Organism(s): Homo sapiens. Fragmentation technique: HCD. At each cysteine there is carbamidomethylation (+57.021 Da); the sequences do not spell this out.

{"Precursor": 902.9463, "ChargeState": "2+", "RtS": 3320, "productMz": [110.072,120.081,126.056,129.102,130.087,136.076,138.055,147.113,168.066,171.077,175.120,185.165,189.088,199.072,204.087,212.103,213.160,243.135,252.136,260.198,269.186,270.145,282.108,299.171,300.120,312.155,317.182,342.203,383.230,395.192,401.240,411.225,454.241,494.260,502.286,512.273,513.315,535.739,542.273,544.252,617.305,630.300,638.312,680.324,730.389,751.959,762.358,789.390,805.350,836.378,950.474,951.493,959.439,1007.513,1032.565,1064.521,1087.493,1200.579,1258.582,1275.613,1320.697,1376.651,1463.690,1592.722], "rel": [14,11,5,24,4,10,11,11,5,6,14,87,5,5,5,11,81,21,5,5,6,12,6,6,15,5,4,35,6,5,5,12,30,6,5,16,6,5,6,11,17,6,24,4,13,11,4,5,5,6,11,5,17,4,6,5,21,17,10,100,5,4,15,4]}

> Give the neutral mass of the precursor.
By the relation M = (m/z − 1.00728) × 2, M is 1803.878 Da.

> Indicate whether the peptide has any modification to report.
No, there is none to report.

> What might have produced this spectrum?
VLESTPNNGYLYHQIG 99%

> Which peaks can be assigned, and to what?
immonium H	110.072
immonium Y	136.076
internal ST-18	171.077
a2	185.165
internal ST	189.088
internal PN	212.103
b2	213.160
internal LE	243.135
y3-18	299.171
y3	317.182
b3	342.203
b4-18	411.225
y4	454.241
b5-18	512.273
internal LYHQ	542.273
y5	617.305
y11^2+	638.312
y12-17^2+	680.324
y6	730.389
y8	950.474
y9	1064.521
y11-17	1258.582
y11	1275.613
y12	1376.651
y13	1463.690
y14	1592.722

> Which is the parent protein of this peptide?
Interferon-induced protein with tetratricopeptide repeats 3 (IFIT3, O14879), residues 267 to 282.